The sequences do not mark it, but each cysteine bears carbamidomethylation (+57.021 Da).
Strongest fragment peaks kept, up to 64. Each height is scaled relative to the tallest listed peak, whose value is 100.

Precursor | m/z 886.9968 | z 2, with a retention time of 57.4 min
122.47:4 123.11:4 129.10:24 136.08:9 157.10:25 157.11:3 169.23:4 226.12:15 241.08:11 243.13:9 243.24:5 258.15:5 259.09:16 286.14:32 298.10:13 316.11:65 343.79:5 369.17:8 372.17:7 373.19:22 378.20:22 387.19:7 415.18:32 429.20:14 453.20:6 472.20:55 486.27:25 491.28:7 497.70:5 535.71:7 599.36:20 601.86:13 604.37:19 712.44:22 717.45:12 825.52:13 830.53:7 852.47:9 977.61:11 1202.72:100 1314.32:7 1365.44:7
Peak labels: 129.10 (a1); 157.10 (b1); 226.12 (int. PQ); 241.08 (int. EE-H2O); 258.15 (a2); 259.09 (int. EE); 286.14 (b2); 298.10 (int. EEG-H2O); 316.11 (int. EEG); 373.19 (int. PQF); 378.20 (y4); 387.19 (a3); 415.18 (b3); 472.20 (b4); 486.27 (int. PQFL); 491.28 (y5); 599.36 (int. PQFLI); 601.86 (y11²⁺); 604.37 (y6); 712.44 (int. PQFLIL); 717.45 (y7); 830.53 (y8); 977.61 (y9); 1202.72 (y11)
Candidate sequences:
* (carb)-IEEGVPQFLILISSGK (0.90)
Calculated monoisotopic mass: 1771.9720 Da
Share of listed intensity explained: 82%
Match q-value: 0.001
Observed mass: 1771.979 Da
Order not fixed by the main ion series: P6-Q7, S13-K16

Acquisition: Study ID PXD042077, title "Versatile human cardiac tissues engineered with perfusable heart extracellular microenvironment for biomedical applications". Sample species: Sus scrofa domesticus. Conditions of this sample: material: decellularized heart extracellular matrix hydrogel. Proteins were proteolysed with trypsin. MS2 spectra: HCD, acquired on Q Exactive HF.